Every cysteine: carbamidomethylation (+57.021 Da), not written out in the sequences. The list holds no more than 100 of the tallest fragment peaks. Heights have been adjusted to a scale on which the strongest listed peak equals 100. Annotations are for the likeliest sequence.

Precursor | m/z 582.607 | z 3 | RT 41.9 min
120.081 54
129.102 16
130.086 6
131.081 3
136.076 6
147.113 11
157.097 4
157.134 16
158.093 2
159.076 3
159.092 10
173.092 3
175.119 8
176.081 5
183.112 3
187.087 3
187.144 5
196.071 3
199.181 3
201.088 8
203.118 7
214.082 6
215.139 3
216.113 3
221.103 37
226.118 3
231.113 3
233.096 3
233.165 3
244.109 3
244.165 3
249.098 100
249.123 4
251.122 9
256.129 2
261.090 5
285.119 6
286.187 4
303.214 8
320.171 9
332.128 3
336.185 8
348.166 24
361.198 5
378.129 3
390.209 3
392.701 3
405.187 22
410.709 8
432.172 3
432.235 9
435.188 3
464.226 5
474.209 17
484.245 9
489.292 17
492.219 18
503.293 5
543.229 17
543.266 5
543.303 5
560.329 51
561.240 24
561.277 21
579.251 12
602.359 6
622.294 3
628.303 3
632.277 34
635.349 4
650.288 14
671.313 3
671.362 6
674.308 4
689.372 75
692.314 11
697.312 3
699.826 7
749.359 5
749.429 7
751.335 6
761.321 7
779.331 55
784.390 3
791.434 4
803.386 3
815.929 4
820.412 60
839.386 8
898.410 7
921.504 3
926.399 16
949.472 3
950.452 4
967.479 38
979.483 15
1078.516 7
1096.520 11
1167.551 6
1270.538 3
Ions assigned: 120.081 is Imm-F, 129.102 is y1-18, 130.086 is y1-17, 131.081 is SA-28 internal, 147.113 is y1, 157.097 is VG internal, 159.076 is SA internal, 159.092 is Imm-W, 173.092 is AE-28 internal, 201.088 is AE internal, 221.103 is a2, 233.096 is ME-28 internal, 249.098 is b2, 261.090 is ME internal, 286.187 is y2-17, 303.214 is y2, 320.171 is a3, 332.128 is MEA internal, 336.185 is y5-18(2+), 348.166 is b3, 405.187 is b4, 410.709 is y6(2+), 435.188 is SAEF internal, 464.226 is a5, 474.209 is b5-18, 484.245 is y7(2+), 489.292 is y3, 492.219 is b5, 543.266 is EAWR internal, 543.303 is y4-17, 560.329 is y4, 561.240 is b6-18, 579.251 is b6, 622.294 is a7, 632.277 is b7-18, 650.288 is b7, 671.313 is y11(2+), 671.362 is y5-18, 689.372 is y5, 699.826 is y12(2+), 749.359 is y13(2+), 751.335 is a8, 761.321 is b8-18, 779.331 is b8, 803.386 is y6-17, 820.412 is y6, 926.399 is b9, 949.472 is y7-18, 950.452 is y7-17, 967.479 is y7, 1078.516 is y8-18, 1096.520 is y8, 1167.551 is y9
Proposed sequence: (-17.03)-QHVGSSAEFMEAWRK, probability 99%
PTMs: cyclisation to pyroglutamate on the N-terminus
Formula: C77H112N22O23S
Explained intensity: 77%
Protein: Calretinin (CALB2, P22676)
Position in protein: 104-118
Species: Homo sapiens
Measured neutral mass: 1744.799 Da
Residues the ladder does not order: Q1-H2

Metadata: Source species: Homo sapiens. Conditions of this sample: clinical group: histologically normal; time: fetal; material: testis; extract: basic reversed-phase peptide fractionation; method: basic reversed-phase fractionation, LTQ Orbitrap Elite; fraction: 05. Enzyme used for proteolysis: trypsin. MS2 fragmentation method: HCD.